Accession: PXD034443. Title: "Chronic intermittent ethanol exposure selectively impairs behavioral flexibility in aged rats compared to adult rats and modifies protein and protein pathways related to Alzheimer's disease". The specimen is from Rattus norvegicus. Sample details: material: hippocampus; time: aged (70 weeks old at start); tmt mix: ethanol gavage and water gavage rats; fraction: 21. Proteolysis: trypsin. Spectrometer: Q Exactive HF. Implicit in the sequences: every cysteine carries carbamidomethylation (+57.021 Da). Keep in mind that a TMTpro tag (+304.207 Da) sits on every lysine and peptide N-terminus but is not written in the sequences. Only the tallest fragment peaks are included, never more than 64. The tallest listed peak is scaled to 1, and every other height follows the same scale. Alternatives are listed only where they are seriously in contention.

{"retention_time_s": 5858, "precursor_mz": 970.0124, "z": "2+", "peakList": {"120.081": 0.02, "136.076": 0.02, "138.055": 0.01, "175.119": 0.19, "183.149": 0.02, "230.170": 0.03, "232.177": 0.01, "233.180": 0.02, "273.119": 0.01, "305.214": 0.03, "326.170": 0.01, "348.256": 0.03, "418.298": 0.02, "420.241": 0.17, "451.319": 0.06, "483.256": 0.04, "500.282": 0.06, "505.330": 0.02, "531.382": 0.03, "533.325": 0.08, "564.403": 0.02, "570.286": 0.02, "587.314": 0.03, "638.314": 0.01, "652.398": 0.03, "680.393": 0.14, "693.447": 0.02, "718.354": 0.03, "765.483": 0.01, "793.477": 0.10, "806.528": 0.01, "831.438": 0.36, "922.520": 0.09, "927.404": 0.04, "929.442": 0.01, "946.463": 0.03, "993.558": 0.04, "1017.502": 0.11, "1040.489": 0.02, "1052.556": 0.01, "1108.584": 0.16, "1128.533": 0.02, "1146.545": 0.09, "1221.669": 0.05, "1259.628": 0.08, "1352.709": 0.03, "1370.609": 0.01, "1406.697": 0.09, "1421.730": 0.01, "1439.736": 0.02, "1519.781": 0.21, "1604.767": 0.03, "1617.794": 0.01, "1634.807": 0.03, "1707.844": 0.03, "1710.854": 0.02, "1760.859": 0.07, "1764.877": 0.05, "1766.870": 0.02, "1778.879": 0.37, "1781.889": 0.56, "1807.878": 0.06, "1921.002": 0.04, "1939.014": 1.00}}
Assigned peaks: y1 (175.12), y4 (500.28), y5 (587.31), y6 (718.35), y7 (831.44), y8 (946.46), y9 (1017.50), y10 (1146.55), y11 (1259.63), y12 (1406.70), y13 (1519.78), b1 (420.24), b2 (533.33), b3 (680.39), b4 (793.48), b5 (922.52), b6 (993.56), b7 (1108.58), b8 (1221.67), b9 (1352.71), b10 (1439.74), y2-NH3 (273.12), y4-NH3 (483.26), y5-NH3 (570.29), y8-NH3 (929.44), y10-H2O (1128.53), b10-H2O (1421.73), a2 (505.33), a3 (652.40), a4 (765.48), parent (1939.01), PLD internal (326.17), immonium F (120.08), cleaved tag (305.21)
Likeliest peptide: DLFIEADLMSPLDR, probability 99%
Modified residues: only the fixed ones | Elemental formula: C80[13C]7H140N18[15N]2O27S | Calculated mass: 1938.0093 Da | Mass error: +0.5 ppm | Explained intensity: 67% | Backbone bonds with an ion: 11 of 13 | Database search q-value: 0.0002 | Measured neutral mass: 1938.010 Da | Residues the ladder does not order: P11-D13